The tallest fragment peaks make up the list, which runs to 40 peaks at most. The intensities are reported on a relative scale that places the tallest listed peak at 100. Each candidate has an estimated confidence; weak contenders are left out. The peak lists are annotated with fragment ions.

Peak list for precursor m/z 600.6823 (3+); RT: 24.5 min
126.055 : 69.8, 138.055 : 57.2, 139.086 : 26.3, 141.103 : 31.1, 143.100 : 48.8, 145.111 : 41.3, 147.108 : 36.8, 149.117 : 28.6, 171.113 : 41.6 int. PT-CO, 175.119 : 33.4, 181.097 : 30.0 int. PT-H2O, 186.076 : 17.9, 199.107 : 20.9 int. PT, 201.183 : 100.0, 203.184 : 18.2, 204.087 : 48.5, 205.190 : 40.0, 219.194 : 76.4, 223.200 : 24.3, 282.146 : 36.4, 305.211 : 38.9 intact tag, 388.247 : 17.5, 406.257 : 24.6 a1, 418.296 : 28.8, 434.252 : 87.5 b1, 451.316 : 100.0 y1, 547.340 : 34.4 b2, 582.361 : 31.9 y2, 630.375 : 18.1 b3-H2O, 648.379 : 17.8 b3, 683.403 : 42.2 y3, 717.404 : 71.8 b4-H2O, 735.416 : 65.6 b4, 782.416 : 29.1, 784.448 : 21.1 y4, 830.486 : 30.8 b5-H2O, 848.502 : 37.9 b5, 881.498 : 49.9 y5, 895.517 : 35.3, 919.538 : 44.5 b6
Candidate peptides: {"(itraq8)-EITSLAPTTMK(itraq8)": "99%"}
Mods: an iTRAQ 8-plex tag on the N-terminus and an iTRAQ 8-plex tag on K11; Elemental formula: C65[13C]14H138N18[15N]2O24S; Theoretical neutral mass: 1799.0324 Da; Matched intensity: 49%; Measured neutral mass: 1799.025 Da

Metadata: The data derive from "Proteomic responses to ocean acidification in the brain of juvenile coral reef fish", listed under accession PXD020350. The biological source of the sample is Acanthochromis polyacanthus. Experimental condition: material: whole brain; time: juvenile, 5 weeks old; extract: protein, tryptic peptides, SCX fractionated; mixed channels: control and elevated CO2 (short-term, long-term, inter-generational) for sensitive and tolerant parental phenotypes. For digestion, trypsin was used. The measurements were made on Q Exactive HF.